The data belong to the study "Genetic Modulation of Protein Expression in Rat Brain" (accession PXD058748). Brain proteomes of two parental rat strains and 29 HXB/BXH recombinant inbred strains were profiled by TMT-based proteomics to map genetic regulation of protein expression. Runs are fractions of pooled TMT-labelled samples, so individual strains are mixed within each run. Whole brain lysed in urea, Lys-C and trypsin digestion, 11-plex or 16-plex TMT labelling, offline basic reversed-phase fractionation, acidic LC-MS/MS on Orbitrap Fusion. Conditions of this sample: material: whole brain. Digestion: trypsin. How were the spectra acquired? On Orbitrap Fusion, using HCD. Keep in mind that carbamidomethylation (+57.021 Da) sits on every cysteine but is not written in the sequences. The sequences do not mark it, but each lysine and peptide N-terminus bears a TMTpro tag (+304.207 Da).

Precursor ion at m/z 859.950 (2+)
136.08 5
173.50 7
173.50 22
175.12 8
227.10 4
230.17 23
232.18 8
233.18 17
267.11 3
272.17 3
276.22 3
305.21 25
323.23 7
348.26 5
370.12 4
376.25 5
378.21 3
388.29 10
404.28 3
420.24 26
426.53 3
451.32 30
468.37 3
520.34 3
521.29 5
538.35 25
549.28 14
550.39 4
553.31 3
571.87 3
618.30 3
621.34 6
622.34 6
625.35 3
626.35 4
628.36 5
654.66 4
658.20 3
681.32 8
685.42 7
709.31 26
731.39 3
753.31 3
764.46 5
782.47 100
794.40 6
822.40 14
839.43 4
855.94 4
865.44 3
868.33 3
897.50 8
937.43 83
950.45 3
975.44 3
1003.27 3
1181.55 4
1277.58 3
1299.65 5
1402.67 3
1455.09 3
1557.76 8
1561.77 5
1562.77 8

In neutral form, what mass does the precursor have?
Applying (m/z − 1.00728) × 2 yields 1717.885 Da.

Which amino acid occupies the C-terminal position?
Residue: lysine (K).

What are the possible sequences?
{"DECIDPFSK": "99%"}

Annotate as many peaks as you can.
cleaved tag at 305.21, b1 at 420.24, y1 at 451.32, y2-H2O at 520.34, a2 at 521.29, y2 at 538.35, b2 at 549.28, a3 at 681.32, y3 at 685.42, b3 at 709.31, y4-H2O at 764.46, y4 at 782.47, a4 at 794.40, b4 at 822.40, y5 at 897.50, b5 at 937.43, b7 at 1181.55, y8 at 1299.65

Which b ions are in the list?
b1, b2, b3, b4, b5 and b7.

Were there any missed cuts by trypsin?
None present.

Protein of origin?
RNA polymerase II subunit A C-terminal domain phosphatase (Ctdp1, A0A0G2K0J7), residues 332 to 340.

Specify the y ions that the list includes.
y1, y2, y3, y4, y5 and y8.